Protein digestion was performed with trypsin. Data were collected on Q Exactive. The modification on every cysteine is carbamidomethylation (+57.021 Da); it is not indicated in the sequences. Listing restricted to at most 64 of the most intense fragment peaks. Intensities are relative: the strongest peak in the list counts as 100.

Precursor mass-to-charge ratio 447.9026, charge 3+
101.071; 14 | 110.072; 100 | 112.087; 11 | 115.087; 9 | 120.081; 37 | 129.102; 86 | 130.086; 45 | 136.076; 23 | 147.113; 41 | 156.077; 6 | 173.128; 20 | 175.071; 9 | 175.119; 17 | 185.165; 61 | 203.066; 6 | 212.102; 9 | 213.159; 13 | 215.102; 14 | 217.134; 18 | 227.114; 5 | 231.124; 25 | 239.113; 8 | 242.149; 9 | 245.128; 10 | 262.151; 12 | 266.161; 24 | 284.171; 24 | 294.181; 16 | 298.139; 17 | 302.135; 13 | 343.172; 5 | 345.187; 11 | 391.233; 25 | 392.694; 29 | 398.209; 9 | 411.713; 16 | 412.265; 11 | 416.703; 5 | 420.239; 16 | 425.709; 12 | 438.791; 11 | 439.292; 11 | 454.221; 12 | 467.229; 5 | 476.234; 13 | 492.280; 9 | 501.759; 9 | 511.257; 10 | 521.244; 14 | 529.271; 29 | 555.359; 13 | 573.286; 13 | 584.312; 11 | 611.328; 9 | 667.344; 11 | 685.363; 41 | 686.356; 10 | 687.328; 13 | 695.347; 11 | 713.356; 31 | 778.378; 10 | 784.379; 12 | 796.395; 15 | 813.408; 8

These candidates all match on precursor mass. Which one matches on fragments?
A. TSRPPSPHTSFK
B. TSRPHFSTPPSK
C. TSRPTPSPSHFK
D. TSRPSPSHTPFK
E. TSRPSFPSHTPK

D, which is TSRPSPSHTPFK. The b and y ions that match come to 3 for A, 3 for B, 3 for C, 9 for D and 3 for E.

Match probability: 0.99
Annotation: 147.113: y1, 294.181: y2, 391.233: y3, 492.280: y4, 345.187: b3, 529.271: b5, 713.356: b7, 425.709: b8²⁺, 476.234: b9²⁺, 129.102: y1-H2O, 130.086: y1-NH3, 611.328: y5-H2O, 796.395: y7-NH3, 398.209: y7-H2O²⁺, 511.257: b5-H2O, 695.347: b7-H2O, 416.703: b8-H2O²⁺, 467.229: b9-H2O²⁺, 685.363: a7, 110.072: imm H, 112.087: imm R-NH3, 120.081: imm F